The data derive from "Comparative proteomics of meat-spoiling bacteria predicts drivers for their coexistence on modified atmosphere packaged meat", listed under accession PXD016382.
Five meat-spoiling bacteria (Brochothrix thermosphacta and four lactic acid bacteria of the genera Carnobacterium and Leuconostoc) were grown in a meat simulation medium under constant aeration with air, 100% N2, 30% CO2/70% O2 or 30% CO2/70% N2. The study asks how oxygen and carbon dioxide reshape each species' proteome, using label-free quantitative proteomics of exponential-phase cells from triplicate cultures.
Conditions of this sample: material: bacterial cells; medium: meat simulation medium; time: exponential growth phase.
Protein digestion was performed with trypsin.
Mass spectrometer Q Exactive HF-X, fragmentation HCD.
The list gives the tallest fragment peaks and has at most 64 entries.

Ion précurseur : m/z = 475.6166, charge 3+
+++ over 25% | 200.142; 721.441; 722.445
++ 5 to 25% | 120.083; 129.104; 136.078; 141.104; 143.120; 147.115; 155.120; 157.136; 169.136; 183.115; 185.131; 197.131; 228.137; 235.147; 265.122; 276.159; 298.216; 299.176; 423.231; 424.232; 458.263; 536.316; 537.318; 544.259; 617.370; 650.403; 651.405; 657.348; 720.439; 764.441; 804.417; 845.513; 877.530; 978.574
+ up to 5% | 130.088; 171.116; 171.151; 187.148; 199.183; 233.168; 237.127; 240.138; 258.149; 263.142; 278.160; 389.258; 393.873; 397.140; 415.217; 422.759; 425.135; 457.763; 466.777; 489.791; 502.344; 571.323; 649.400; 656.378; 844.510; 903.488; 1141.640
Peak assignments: 120.083 (imm(F)), 129.104 (y1-H2O), 130.088 (y1-NH3), 136.078 (imm(Y)), 147.115 (y1), 157.136 (a2), 185.131 (b2), 389.258 (y3), 489.791 (y8++), 502.344 (y4), 571.323 (y9++), 617.370 (y5), 656.378 (y11++), 764.441 (y6), 877.530 (y7), 978.574 (y8), 1141.640 (y9)
Peptide call: IAVYTLFDINKK (confidence 99%)
PTMs: none
Formula: C68H109N15O18
Matched intensity: 22%
Backbone bonds with an ion: 10 of 11
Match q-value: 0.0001
From protein: Oleate hydratase (RAK27_11635, A0AAW9K542)
Protein positions: 532-543
Measured neutral mass: 1423.828 Da
Looks chimeric with: NIALLFEK [z=2] - 228.137 (b2), 276.159 (y2), 299.176 (b3), 423.231 (y3), 536.316 (y4), 649.400 (y5), 720.439 (y6)